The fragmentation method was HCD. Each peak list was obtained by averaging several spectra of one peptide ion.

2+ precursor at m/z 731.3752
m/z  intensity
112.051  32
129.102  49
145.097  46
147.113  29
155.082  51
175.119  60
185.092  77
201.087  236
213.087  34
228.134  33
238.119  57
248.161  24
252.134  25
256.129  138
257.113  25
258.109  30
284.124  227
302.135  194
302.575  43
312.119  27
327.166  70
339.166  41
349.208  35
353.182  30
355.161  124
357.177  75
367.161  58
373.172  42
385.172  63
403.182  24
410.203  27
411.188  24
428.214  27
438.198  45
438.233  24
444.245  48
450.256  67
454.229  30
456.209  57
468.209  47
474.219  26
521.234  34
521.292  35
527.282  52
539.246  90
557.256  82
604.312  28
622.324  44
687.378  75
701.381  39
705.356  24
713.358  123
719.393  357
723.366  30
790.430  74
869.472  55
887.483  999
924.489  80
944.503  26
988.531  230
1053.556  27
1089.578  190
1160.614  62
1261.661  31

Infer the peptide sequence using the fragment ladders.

With a charge of 2+, the precursor at m/z 731.3752 amounts to 1460.736 Da as a neutral molecule.

For the y series, read from the C-terminus and start from water plus a proton (19.018):
y1 147.113: +128.095 = K
y2 248.161: +101.048 = T
y3 349.208: +101.047 = T
y4 450.256: +101.048 = T
y5 521.292: +71.036 = A
y7 719.393: +198.101 = a mass that would fit P + T
y8 790.430: +71.037 = A
y9 887.483: +97.053 = P
y10 988.531: +101.048 = T
y11 1089.578: +101.047 = T
y12 1160.614: +71.036 = A
y13 1261.661: +101.047 = T
Delta (MH+ - last y): 200.08 = a mass that would fit A + E

With a proton (1.007) as the starting point, the b ladder from the N-terminus reads:
b2 201.087: +200.080 = a mass that would fit A + E, or C + P
b3 302.135: +101.048 = T
b4 373.172: +71.037 = A
b5 474.219: +101.047 = T

Together the steps give {200.080}TATTPA{198.101}ATTTK, with each open stretch written as its mass.

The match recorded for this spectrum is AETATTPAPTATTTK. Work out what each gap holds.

AE weighs 200.080, for the gap of 200.080.
PT weighs 198.100, for the gap of 198.101.
Its calculated mass is 1460.736 Da, and the precursor gives 1460.736.

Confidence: confident
Peak annotations: 129.10 y_1-H2O | 147.11 y_1 | 201.09 b_2 | 248.16 y_2 | 284.12 b_3-H2O | 302.14 b_3 | 349.21 y_3 | 355.16 b_4-H2O | 373.17 b_4 | 403.18 int ETAT | 438.23 int PAPTA | 444.25 y_9++ | 450.26 y_4 | 456.21 b_5-H2O | 474.22 b_5 | 521.29 y_5 | 557.26 b_6-H2O | 701.38 y_7-H2O | 719.39 y_7 | 790.43 y_8 | 869.47 y_9-H2O | 887.48 y_9 | 988.53 y_10 | 1089.58 y_11 | 1160.61 y_12 | 1261.66 y_13